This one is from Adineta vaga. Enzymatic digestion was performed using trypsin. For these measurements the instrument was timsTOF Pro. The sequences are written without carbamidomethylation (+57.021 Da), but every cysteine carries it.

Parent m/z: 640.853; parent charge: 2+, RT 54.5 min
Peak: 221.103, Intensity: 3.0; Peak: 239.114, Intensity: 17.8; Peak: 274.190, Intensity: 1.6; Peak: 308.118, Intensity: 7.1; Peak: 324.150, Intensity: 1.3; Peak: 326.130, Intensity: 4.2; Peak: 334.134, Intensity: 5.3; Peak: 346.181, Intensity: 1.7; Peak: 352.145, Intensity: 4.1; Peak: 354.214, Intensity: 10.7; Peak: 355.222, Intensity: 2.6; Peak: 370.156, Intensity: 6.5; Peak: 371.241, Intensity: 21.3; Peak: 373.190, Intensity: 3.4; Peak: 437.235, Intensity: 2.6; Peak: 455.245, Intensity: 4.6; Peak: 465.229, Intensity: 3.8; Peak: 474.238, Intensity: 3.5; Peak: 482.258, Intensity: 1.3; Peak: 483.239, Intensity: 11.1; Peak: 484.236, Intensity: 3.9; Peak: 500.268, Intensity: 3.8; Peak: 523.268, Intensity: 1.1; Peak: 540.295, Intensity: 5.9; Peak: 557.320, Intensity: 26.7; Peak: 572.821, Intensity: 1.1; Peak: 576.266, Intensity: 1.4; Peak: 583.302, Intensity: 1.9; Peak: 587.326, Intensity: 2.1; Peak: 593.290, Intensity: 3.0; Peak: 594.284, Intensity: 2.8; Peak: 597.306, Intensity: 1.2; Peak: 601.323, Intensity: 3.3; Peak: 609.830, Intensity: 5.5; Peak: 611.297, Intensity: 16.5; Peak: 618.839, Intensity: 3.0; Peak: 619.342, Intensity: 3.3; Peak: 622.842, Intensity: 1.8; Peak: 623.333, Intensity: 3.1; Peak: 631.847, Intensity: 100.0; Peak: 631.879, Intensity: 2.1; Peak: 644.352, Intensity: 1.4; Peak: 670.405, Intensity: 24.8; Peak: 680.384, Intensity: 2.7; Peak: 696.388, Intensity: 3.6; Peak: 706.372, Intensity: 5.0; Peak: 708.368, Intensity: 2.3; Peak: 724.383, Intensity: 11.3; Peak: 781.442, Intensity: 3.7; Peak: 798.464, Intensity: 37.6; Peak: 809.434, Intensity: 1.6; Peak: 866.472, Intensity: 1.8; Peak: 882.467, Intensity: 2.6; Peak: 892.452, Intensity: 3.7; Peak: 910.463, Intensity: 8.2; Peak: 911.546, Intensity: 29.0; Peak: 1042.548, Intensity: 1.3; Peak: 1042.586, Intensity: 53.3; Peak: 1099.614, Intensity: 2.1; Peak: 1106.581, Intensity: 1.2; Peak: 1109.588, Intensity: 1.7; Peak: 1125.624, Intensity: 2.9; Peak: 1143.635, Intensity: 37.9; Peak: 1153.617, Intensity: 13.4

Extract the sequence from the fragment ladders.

Neutral precursor mass: 1279.691 Da, from m/z 640.853 at charge 2+.

The y-ion series, read from the C-terminus, with a start of 19.018 (water plus a proton):
y2 274.190: +255.172 = perhaps R + V (order unknown)
y3 371.241: +97.051 = P
y4 557.320: +186.079 = W
y5 670.405: +113.085 = L/I
y6 798.464: +128.059 = Q
y7 911.546: +113.082 = L/I
y8 1042.586: +131.040 = M
y9 1143.635: +101.049 = T
Mass difference, last y ion to MH+: 137.06 = H

b-ion series, N-terminus onward, starting at 1.007 (a proton):
b2 239.114: +238.107 = perhaps H + T (order unknown)
b3 370.156: +131.042 = M
b4 483.239: +113.083 = L/I
b5 611.297: +128.058 = Q
b6 724.383: +113.086 = L/I
b7 910.463: +186.080 = W
b9 1106.581: +196.118 = perhaps P + V (order unknown)
From the end of the b ladder to the whole peptide (MH+, less water): 156.11 = R

b 1106.581 plus y 274.190 differs from the neutral mass plus two protons by 99.06 = V

The spectrum matches HTMLQIWPVR, whose calculated mass is 1279.686 Da. Telling L from I takes more than these masses.

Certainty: secure, 99%
Peaks accounted for:
m/z 631.847: parent-H2O++
m/z 1042.586: y8
m/z 1143.635: y9
m/z 798.464: y6
m/z 911.546: y7
m/z 557.320: y4
m/z 670.405: y5
m/z 371.241: y3
m/z 239.114: b2
m/z 611.297: b5
m/z 724.383: b6
m/z 483.239: b4
m/z 354.214: y3-NH3
m/z 910.463: b7
m/z 370.156: b3
m/z 540.295: y4-NH3
m/z 706.372: b6-H2O
m/z 455.245: a4
m/z 352.145: b3-H2O
m/z 465.229: b4-H2O
m/z 781.442: y6-NH3
m/z 892.452: b7-H2O
m/z 696.388: a6
m/z 474.238: internal-TMLQ
m/z 373.190: internal-MLQ
m/z 221.103: b2-H2O
m/z 593.290: b5-H2O
m/z 1125.624: y9-H2O
m/z 882.467: a7
m/z 583.302: a5
m/z 346.181: internal-TML
m/z 274.190: y2
m/z 1106.581: b9